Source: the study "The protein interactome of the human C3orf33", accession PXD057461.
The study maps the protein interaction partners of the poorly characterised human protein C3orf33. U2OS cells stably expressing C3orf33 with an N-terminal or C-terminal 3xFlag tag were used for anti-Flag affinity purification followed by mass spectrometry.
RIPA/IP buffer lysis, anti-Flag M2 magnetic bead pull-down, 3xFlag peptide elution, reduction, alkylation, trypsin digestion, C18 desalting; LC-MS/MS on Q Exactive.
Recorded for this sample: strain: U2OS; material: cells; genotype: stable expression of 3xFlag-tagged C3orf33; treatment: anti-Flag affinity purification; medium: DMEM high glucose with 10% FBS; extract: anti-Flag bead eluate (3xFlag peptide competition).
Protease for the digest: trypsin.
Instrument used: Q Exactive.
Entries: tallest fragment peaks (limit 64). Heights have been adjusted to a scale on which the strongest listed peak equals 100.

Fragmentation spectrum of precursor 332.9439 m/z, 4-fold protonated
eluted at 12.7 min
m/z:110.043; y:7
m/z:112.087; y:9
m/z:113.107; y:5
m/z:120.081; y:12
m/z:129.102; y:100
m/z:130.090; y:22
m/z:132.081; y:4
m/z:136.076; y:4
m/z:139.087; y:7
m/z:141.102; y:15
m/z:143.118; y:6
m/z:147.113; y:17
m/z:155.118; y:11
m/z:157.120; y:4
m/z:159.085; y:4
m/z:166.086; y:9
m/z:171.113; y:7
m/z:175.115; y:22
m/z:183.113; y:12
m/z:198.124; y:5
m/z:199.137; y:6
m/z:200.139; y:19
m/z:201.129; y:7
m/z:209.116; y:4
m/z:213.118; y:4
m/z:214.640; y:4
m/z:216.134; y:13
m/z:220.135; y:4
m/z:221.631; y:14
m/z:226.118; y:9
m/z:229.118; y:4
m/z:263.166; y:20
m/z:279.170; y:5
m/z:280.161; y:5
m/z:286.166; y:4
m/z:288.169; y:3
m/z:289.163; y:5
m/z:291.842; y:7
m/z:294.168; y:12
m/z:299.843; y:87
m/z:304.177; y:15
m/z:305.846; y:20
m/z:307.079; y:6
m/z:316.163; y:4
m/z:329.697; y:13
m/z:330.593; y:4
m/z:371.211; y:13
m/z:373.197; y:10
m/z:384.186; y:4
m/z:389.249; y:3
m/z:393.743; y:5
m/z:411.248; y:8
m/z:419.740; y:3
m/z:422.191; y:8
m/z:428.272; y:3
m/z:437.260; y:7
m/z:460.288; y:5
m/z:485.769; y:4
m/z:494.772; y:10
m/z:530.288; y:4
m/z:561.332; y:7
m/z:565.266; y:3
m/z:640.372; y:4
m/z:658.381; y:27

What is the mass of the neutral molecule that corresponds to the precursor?
1327.746 Da, obtained as 4 × (m/z − 1.00728).

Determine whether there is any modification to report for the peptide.
No, there is none to report.

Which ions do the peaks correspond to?
mz,ion
147.113,y1
389.249,y3
460.288,y4
561.332,y5
658.381,y6
329.697,y6^2
220.135,y6^3
393.743,y7^2
437.260,y8^2
291.842,y8^3
494.772,y9^2
129.102,y1-H2O
640.372,y6-H2O
485.769,y9-H2O^2
200.139,a2

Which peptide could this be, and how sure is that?
NILDSKPTANKK
Reliability: 0.99

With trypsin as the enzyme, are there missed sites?
Cleavage was missed after K11, for a total of 1.

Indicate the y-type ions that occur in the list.
y1, y3, y4, y5, y6, y7, y8 and y9.